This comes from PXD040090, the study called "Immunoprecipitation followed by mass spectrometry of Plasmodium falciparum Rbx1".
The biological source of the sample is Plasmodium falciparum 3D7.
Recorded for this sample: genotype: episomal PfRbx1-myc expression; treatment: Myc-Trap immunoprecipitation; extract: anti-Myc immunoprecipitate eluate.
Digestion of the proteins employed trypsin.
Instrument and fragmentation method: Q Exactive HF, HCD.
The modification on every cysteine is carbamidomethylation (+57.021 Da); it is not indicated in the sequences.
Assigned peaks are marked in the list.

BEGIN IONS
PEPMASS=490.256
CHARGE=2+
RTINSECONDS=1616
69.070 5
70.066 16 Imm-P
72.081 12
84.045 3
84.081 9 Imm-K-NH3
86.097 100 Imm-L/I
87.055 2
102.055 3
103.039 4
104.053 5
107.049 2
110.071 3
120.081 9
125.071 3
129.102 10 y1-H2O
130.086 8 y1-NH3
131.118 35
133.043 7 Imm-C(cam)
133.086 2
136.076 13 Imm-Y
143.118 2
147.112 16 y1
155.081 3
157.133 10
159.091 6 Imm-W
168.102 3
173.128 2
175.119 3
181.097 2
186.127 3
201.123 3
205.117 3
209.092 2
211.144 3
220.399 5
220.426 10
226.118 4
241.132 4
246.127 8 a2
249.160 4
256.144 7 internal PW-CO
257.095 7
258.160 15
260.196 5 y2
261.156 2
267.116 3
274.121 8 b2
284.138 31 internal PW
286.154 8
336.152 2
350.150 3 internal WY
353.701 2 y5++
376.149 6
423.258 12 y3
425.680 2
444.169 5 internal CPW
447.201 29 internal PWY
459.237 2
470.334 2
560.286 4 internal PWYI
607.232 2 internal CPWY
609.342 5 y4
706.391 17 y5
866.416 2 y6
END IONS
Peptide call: ICPWYIK
Probability: 99%
Modified residues: only the fixed ones
Source protein: Zinc finger protein, putative (PF3D7_0906600, Q8I383)
Measured neutral mass: 978.497 Da